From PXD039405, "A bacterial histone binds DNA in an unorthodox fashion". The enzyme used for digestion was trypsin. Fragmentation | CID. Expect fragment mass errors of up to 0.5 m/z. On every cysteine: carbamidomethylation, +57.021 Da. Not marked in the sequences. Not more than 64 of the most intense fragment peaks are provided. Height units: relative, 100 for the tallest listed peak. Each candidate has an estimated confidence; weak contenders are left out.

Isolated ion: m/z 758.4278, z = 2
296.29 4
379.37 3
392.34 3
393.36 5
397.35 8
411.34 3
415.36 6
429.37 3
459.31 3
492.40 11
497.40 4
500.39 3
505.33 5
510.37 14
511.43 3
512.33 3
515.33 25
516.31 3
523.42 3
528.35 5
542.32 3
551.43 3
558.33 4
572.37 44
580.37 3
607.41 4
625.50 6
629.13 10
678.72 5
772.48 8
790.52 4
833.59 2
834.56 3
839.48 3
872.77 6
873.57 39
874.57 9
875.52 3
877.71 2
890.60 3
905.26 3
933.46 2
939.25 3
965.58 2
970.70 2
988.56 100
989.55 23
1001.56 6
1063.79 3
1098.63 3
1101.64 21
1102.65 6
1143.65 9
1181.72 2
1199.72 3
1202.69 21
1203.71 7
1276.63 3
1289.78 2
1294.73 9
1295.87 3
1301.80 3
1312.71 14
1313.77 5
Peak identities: 296.29 b3-18, 397.35 b4-18, 415.36 b4, 497.40 y5-18, 500.39 a5, 510.37 b5-18, 511.43 b5-18+i, 515.33 y5, 516.31 y5+i, 528.35 b5, 551.43 y10(2+), 625.50 b6-18, 772.48 b7-18, 790.52 b7, 873.57 y8, 874.57 y8+i, 988.56 y9, 989.55 y9+i, 1001.56 b9, 1098.63 b10, 1101.64 y10, 1102.65 y10+i, 1181.72 b11-18, 1199.72 b11, 1202.69 y11, 1203.71 y11+i, 1294.73 b12-18, 1301.80 y12, 1312.71 b12, 1313.77 b12+i
Rank 1: LTVTIDFPNPTIGK
Certainty: 0.99
Mods: none; Chemical formula: C70H114N16O21; Monoisotopic mass: 1514.8344 Da; Mass error: +4.4 ppm; Explained intensity: 69%; Backbone bonds with an ion: 10 of 13; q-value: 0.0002; Protein match: UDP-3-O-acyl-N-acetylglucosamine deacetylase (lpxC, Q6MKC0); Position in protein: 154-167; Protein's organism: Bdellovibrio bacteriovorus; Order taken from the database: L1-T2, P8-N9, G13-K14